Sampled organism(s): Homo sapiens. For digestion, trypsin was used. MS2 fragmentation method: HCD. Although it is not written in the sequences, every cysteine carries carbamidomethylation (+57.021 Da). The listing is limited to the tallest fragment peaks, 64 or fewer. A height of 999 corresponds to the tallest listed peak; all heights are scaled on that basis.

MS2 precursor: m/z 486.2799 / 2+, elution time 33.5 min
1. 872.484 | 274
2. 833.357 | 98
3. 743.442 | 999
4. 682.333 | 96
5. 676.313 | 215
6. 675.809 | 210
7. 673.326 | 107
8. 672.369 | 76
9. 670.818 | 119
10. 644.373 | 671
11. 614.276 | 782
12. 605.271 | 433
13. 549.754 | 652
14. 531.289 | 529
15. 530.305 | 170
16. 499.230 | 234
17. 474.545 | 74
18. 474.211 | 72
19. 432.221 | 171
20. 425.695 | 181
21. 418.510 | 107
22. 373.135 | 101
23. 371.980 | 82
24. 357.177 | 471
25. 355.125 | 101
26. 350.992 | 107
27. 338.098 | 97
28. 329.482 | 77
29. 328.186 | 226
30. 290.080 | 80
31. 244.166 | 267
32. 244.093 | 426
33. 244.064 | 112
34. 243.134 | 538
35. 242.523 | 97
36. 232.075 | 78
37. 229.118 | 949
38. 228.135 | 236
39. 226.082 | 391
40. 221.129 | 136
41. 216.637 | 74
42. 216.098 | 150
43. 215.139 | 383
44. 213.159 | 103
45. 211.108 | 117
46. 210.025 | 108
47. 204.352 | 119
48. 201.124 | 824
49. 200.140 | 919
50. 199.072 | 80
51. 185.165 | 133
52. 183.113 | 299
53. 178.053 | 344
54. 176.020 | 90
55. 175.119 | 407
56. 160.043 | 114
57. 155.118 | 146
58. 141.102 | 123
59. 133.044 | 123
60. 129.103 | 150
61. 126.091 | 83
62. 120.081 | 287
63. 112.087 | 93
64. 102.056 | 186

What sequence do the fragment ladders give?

Precursor: m/z 486.2799; charge: 2+; neutral mass: 970.545 Da.

y ladder as read from the C-terminus, with water plus a proton (19.018) as the base:
y1 175.119: +156.101 = R
y3 432.221: +257.102 = a gap consistent with A + W, or C(+57.02) + P, or E + Q
y4 531.289: +99.068 = V
y5 644.373: +113.084 = L/I
y6 743.442: +99.069 = V
y7 872.484: +129.042 = E
Final y -> MH+: 99.07 = V

b-ion series, N-terminus onward, starting at 1.007 (a proton):
b2 229.118: +228.111 = a gap consistent with D + L/I, or E + V, or M + P
b3 328.186: +99.068 = V

So far the sequence reads VEVLV<257.102>R, with masses in place of the unread parts. Read L as L or I.

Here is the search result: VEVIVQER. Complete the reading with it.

257.102 Da is QE, whose residues add up to 257.101.
Its calculated mass is 970.545 Da, and the precursor gives 970.545.

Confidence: 99%
Fragment annotation:
743.442  y6
229.118  b2
201.124  a2
644.373  y5
531.289  y4
357.177  internal VQE
175.119  y1
872.484  y7
328.186  b3
102.056  imm E
432.221  y3
211.108  b2-H2O
112.087  imm R-NH3